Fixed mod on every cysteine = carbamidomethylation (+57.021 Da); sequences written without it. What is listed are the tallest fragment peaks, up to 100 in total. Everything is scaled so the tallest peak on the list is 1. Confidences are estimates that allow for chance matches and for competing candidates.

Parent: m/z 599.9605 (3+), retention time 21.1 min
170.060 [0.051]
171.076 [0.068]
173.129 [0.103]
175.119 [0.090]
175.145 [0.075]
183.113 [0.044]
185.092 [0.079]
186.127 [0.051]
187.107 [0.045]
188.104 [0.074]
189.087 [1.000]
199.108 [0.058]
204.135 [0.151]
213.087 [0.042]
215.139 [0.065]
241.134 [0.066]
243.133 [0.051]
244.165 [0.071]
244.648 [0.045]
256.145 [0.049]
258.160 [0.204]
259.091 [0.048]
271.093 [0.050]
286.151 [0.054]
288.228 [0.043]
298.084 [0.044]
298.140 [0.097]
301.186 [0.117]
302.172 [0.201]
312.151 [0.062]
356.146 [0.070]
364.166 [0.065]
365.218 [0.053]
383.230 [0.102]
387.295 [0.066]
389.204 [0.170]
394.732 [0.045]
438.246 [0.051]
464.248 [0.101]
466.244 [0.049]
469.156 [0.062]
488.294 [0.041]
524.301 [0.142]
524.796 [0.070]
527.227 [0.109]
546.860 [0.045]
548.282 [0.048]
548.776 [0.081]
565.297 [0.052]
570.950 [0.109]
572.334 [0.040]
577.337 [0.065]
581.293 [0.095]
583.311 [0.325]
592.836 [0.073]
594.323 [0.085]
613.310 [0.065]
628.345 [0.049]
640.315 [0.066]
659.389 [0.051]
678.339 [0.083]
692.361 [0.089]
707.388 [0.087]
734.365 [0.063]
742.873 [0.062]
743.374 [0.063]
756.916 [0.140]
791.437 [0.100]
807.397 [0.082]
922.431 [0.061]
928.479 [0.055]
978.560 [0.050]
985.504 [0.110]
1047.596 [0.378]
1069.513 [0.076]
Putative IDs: {"SPEELEQGHVDIYGPK": "firm, 99%"}
Calculated mass: 1796.8581 Da
Error: +0.9 ppm
Share of listed intensity explained: 19%
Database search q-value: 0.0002
Protein match: Phospholipase A2 (PLA2G4E, A0A8U0RFV2)
Location: 767-782
Order taken from the database: L5-Q7, P15-K16
Peak labels: y2 (244.165), y3 (301.186), y4 (464.248), y5 (577.337), y6 (692.361), y7 (791.437), y8 (928.479), y9 (985.504), y12++ (678.339), y13++ (742.873), y14++ (807.397), y15+++ (570.950), b2 (185.092), y10-H2O++ (548.282), y10-NH3++ (548.776), y13-NH3++ (734.365), y13++ isotope (743.374)

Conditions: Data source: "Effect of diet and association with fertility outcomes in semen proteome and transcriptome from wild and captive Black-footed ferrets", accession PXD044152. The analysed material came from Mustela nigripes. Sample details: material: semen (pooled by diet group); method: C18 nanoLC 60 min, Orbitrap Exploris 480, data-dependent acquisition. Protein digestion was performed with trypsin.